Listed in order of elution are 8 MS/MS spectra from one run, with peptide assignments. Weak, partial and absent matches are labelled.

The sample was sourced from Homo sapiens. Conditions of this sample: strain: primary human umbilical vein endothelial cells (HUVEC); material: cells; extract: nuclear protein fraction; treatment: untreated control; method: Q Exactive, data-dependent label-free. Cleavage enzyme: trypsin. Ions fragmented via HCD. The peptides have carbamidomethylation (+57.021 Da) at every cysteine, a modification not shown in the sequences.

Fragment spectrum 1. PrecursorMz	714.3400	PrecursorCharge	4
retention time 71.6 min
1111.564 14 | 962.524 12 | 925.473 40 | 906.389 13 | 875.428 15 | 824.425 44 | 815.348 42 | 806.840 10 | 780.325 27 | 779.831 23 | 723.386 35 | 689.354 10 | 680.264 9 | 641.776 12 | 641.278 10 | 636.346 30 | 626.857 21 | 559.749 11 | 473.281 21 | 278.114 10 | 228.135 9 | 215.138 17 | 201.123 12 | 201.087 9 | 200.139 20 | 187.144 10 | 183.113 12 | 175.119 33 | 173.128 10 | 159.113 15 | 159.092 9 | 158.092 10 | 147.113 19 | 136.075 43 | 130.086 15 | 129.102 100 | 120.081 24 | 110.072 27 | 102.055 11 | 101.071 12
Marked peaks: 175.119 (y1), 473.281 (y4), 636.346 (y5), 723.386 (y6), 824.425 (y7), 925.473 (y8), 1111.564 (y10), 200.139 (b2), 559.749 (b10++), 641.278 (b11++), 779.831 (b13++), 815.348 (b14++), 158.092 (y1-NH3), 183.113 (b2-NH3), 806.840 (b14-NH3++), 173.128 (IS-CO internal), 201.087 (AE internal), 201.123 (IS internal), 228.135 (NL internal), 278.114 (YN internal), 102.055 (imm(E)), 110.072 (imm(H)), 136.075 (imm(Y)), 641.776 (b11++ 13C)
Ranking:
1. AKAEAEHDEHYYNAISVTTSYNLAR via the M+1 peak 85%
2. other 15%
Matched intensity: 60%
From protein: RNA polymerase-associated protein CTR9 homolog (CTR9, Q6PD62)
Order taken from the database: A1-K2, A3-H10, Y12-N13, S16-V17, N22-A24

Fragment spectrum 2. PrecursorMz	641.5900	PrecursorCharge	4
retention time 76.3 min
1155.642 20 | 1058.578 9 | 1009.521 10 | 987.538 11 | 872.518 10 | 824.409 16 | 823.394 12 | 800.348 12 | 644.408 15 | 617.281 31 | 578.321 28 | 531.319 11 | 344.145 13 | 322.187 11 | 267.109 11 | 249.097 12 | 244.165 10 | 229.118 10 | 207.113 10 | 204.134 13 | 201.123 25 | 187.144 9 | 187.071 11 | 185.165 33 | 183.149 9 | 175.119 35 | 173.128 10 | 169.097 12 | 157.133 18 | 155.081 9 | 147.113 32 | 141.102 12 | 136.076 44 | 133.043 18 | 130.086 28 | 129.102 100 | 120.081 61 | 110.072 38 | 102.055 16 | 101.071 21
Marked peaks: 147.113 (y1), 531.319 (y4), 644.408 (y5), 872.518 (y7), 987.538 (y8), 1058.578 (y9), 1155.642 (y10), 578.321 (y10++), 823.394 (b7), 129.102 (y1-H2O), 130.086 (y1-NH3), 185.165 (a2), 344.145 (VED internal), 101.071 (imm(Q)), 102.055 (imm(E)), 110.072 (imm(H))
Ranking:
1. LVEHSEQKVEDLPADDILRVEK via the M+1 peak 90%
Matched intensity: 49%
From protein: Dysferlin (DYSF, O75923)
Order taken from the database: L1-Q7, K8-L12, D16-I17, R19-E21

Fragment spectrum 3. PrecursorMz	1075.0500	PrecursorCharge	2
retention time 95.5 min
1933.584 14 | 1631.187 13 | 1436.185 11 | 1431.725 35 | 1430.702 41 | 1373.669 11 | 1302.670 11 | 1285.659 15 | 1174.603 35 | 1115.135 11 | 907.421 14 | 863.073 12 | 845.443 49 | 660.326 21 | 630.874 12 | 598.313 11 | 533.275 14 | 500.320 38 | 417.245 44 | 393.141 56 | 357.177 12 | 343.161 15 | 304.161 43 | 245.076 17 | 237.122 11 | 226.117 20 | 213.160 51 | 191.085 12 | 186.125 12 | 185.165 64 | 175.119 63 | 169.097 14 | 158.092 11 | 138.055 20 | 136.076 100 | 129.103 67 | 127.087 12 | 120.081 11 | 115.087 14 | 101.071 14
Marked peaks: 175.119 (y1), 304.161 (y2), 417.245 (y3), 660.326 (y5), 845.443 (y7), 1302.670 (y11), 1430.702 (y13), 213.160 (b2), 1174.603 (b11), 158.092 (y1-NH3), 1285.659 (b12-H2O), 185.165 (a2), 186.125 (GK internal), 343.161 (NDL internal), 357.177 (QDL internal), 393.141 (YND internal), 101.071 (imm(Q)), 136.076 (imm(Y))
Ranking:
1. VLYNDLGAQVTEGKQDLER via the M+1 peak 85%
2. other 15%
Matched intensity: 62%
From protein: Utrophin (UTRN, P46939)
Order taken from the database: V1-L2, Y3-L6, G7-A8, Q9-T11, G13-K14, Q15-D16

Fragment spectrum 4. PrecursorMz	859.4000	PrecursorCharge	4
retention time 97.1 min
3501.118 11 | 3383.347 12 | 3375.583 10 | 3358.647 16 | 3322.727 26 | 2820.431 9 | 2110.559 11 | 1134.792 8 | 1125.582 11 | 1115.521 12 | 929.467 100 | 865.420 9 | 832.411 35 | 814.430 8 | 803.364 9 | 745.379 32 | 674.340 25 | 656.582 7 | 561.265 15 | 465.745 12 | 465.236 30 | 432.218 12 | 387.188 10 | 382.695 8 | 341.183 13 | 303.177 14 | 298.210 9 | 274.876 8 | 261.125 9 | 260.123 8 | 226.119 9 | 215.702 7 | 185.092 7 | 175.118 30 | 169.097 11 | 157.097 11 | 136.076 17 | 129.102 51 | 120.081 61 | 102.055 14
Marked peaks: 175.118 (y1), 303.177 (y2), 432.218 (y3), 561.265 (y4), 674.340 (y5), 745.379 (y6), 832.411 (y7), 929.467 (y8), 465.236 (y8++), 1115.521 (y10), 260.123 (b3), 1125.582 (b13), 341.183 (b4-H2O), 129.102 (VG-CO internal), 157.097 (VG internal), 185.092 (SP internal), 226.119 (PGA internal), 102.055 (imm(E)), 120.081 (imm(F))
Ranking:
1. SATVKPGAVGAGEFVSPCESGDNTGEPSALEEQR via the M+1 peak 65%
2. SATVKPGAVGAGEFVSPCESGDN[+0.9840]TGEPSALEEQR 20%
From protein: TP53-binding protein 1 (TP53BP1, Q12888)

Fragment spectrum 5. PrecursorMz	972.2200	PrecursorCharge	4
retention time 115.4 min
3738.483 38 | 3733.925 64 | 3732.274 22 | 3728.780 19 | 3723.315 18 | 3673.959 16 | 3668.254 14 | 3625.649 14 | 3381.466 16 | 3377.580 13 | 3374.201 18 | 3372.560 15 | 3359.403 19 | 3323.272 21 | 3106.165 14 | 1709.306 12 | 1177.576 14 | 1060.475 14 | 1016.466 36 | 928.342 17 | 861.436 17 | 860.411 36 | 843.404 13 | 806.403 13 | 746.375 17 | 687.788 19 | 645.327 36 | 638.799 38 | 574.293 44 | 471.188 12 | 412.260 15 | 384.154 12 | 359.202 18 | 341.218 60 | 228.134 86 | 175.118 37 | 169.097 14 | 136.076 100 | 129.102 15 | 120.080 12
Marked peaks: 175.118 (y1), 359.202 (y3), 574.293 (y5), 645.327 (y6), 746.375 (y7), 860.411 (y8), 3377.580 (y33), 228.134 (b2), 341.218 (b3), 412.260 (b4), 843.404 (y8-NH3)
Ranking:
1. LNLAPAATTSNEPSGN[+0.9840]NPPTHLSLDPTNAENTASQSPR 20%
2. LNLAPAATTSNEPSGNN[+0.9840]PPTHLSLDPTNAENTASQSPR 20%
3. LNLAPAATTSN[+0.9840]EPSGNNPPTHLSLDPTNAENTASQSPR 20%
4. LNLAPAATTSNEPSGNNPPTHLSLDPTN[+0.9840]AENTASQSPR 15%
5. other 25%

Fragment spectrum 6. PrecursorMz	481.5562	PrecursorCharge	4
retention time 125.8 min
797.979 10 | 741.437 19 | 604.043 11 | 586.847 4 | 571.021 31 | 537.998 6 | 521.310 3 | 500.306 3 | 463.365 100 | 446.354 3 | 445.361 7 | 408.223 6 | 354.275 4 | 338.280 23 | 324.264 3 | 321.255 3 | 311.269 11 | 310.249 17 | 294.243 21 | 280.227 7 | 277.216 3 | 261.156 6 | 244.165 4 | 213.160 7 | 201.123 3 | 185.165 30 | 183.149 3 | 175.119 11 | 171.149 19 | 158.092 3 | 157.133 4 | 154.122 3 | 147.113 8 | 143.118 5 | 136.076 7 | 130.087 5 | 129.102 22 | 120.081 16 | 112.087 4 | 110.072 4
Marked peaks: 175.119 (y1), 586.847 (y9++), 500.306 (y12+++), 537.998 (y13+++), 571.021 (y14+++), 604.043 (y15+++), 213.160 (b2), 158.092 (y1-NH3), 741.437 (y12-NH3++), 797.979 (y13-NH3++), 185.165 (a2), 112.087 (imm(R-NH3)), 136.076 (imm(Y))
Ranking:
1. LVVLGIRPIRLQVQYR 90%
Precursor mass error: +0.8 ppm
Matched intensity: 32%
From protein: Regulator of nonsense transcripts 1 (UPF1, Q92900)
Order taken from the database: G5-R7, P8-Y15

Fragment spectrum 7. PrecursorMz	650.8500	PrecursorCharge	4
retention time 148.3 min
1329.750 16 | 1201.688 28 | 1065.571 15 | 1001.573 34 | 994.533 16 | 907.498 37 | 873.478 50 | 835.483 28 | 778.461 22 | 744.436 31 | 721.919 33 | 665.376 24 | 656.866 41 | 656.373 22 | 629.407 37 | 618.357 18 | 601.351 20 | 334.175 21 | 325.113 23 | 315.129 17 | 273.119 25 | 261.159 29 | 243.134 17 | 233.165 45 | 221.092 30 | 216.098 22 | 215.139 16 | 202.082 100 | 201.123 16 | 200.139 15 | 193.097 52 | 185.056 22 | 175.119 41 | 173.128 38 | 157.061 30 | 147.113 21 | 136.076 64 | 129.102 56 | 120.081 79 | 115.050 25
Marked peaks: 175.119 (y1), 629.407 (y5), 744.436 (y6), 873.478 (y7), 1001.573 (y8), 1201.688 (y10), 601.351 (y10++), 1329.750 (y11), 665.376 (y11++), 721.919 (y12++), 778.461 (y13++), 835.483 (y14++), 202.082 (b2), 273.119 (b3), 656.373 (y11-H2O++), 656.866 (y11-NH3++), 185.056 (b2-NH3), 173.128 (SL-CO internal), 201.123 (SL internal), 215.139 (LT internal), 216.098 (TN internal)
Ranking:
1. SNASLTNNQNLIQSLKEDLNKVR via the M+1 peak 70%
2. SNASLTN[+0.9840]NQNLIQSLKEDLNKVR 5%
3. SNASLTNN[+0.9840]QNLIQSLKEDLNKVR 5%
4. other 20%
From protein: Nucleoprotein TPR (TPR, P12270)

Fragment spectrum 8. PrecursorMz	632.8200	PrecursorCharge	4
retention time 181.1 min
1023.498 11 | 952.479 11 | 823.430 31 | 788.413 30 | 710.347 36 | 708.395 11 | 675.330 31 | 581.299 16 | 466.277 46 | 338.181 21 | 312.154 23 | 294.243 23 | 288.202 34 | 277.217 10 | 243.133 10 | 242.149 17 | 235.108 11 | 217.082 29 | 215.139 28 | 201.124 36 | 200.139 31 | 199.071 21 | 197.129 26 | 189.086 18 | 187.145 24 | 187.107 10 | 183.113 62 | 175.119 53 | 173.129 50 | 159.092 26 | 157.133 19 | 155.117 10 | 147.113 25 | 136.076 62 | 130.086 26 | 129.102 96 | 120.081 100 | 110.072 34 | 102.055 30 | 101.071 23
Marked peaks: 147.113 (y1), 466.277 (y3), 581.299 (y4), 710.347 (y5), 823.430 (y6), 952.479 (y7), 1023.498 (y8), 788.413 (b14++), 129.102 (y1-H2O), 130.086 (y1-NH3), 101.071 (a1), 200.139 (a2), 102.055 (imm(E)), 136.076 (imm(Y))
Ranking:
1. QVSELSQLYKEAQAELEDYRK via the M+1 peak 25%
2. QVSELSQ[+0.9840]LYKEAQAELEDYRK 20%
3. Q[+0.9840]VSELSQLYKEAQAELEDYRK 20%
4. QVSELSQLYKEAQ[+0.9840]AELEDYRK 20%
From protein: Ankycorbin (RAI14, Q9P0K7)